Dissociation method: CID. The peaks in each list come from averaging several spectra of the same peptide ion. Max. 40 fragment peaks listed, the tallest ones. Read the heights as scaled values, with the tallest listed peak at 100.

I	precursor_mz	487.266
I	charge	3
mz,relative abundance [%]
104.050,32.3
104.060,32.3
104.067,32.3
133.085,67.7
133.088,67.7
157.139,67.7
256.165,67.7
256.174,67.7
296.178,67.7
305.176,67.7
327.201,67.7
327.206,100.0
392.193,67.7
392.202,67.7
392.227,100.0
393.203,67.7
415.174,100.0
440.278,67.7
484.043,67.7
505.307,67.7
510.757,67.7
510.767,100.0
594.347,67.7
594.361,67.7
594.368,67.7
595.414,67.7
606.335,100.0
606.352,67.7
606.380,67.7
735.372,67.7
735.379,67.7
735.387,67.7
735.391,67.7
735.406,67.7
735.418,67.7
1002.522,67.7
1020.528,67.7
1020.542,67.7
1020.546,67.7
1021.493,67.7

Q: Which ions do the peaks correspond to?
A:
y3+	305.176
y4+	392.202
y5+	505.307
y6+	606.352
y7+	735.387
y10+	1020.528
y10++	510.757
b3+	256.165
b4+	327.201
b5+	440.278
b7+	594.361
y10-H2O+	1002.522
a2+	157.139
M immonium	104.050

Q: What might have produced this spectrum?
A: IAAALPGMETLSSAK
Estimated probability: 0.99